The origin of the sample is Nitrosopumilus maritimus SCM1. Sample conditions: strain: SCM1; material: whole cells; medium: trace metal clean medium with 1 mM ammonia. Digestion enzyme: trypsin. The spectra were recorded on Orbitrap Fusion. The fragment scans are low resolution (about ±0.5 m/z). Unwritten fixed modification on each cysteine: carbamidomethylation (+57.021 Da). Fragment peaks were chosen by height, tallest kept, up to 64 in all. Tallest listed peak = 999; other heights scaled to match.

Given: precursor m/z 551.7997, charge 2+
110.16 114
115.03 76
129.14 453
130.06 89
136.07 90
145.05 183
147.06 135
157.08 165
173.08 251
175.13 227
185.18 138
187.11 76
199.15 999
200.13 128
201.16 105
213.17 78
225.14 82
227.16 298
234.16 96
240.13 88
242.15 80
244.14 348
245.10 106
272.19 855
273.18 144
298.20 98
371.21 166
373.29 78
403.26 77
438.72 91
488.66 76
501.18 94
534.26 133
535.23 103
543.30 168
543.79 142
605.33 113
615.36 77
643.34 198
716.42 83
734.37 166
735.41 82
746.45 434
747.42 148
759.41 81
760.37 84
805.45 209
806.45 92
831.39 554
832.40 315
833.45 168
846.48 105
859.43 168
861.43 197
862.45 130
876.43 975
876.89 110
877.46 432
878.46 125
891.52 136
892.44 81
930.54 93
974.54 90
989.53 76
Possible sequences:
1) LIAAEAYHSK [99%]
Elemental formula: C50H79N13O15 | Backbone bonds with an ion: 9 of 9 | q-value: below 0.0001 | Taxon: Nitrosopumilus maritimus | Residues whose order the peaks leave open: none
Peak assignments: 147.06 (y1) | 234.16 (y2) | 371.21 (y3) | 534.26 (y4) | 605.33 (y5) | 734.37 (y6) | 805.45 (y7) | 403.26 (y7++) | 876.43 (y8) | 438.72 (y8++) | 989.53 (y9) | 227.16 (b2) | 298.20 (b3) | 129.14 (y1-H2O) | 859.43 (y8-NH3) | 199.15 (a2) | 110.16 (imm(H)) | 136.07 (imm(Y)) | 735.41 (y6 M+1) | 806.45 (y7 M+1)